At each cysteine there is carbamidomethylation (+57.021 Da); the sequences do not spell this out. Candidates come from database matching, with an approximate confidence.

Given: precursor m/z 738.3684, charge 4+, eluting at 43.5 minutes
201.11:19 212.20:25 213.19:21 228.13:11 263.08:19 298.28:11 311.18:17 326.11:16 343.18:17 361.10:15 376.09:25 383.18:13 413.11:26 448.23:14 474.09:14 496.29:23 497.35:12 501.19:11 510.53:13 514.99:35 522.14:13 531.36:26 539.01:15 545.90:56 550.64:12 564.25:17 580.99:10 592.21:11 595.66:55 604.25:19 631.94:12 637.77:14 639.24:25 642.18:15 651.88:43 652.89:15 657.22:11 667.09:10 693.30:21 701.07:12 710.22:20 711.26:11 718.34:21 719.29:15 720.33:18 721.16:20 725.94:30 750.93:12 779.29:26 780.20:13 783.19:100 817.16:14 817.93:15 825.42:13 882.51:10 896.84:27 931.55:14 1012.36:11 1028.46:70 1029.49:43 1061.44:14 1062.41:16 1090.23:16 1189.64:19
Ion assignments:
m/z 448.23: y(4)
m/z 604.25: y(6) +GV
m/z 718.34: y(7) +N
m/z 1028.46: y(10) +PNV
m/z 514.99: y(10) 2+
m/z 642.18: b(5)
m/z 779.29: b(6) +H
m/z 496.29: b(8) 2+ +PD
m/z 545.90: b(9) 2+ +V
m/z 1189.64: b(10) +V
m/z 595.66: b(10) 2+
m/z 651.88: b(11) 2+ +I
m/z 783.19: b(13) 2+ or b(20) 3+
m/z 780.20: b(6) iso1
m/z 1029.49: y(10) iso1
Ranked matches: {"IVEHYHPDVVIM[Oxidation]DINMPNVNGVEATK": "highly likely", "IVEHYHPDVVIMDINM[Oxidation]PNVNGVEATK": "less likely"}
The peaks do not settle the modification site.
Elemental formula: C129H204N34O41S2; Mass error: +2.7 ppm; Share of listed intensity explained: 41%; Bonds covered: 10 of 25; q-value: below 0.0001; Protein's organism: Bacillus subtilis; Neutral mass: 2949.444 Da; Residues whose order the peaks leave open: I1-Y5, P7-D8, M12-M16, P17-V19, G21-V22, E23-K26

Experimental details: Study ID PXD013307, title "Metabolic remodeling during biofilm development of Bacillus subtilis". The sample comes from Bacillus subtilis subsp. subtilis NCIB 3610 = ATCC 6051 = DSM 10. Recorded for this sample: strain: NCIB 3610; material: pellicle biofilm cells; time: 28 h. The digestion used trypsin. Fragmentation technique: HCD. Fragment m/z values are accurate only to about 0.5.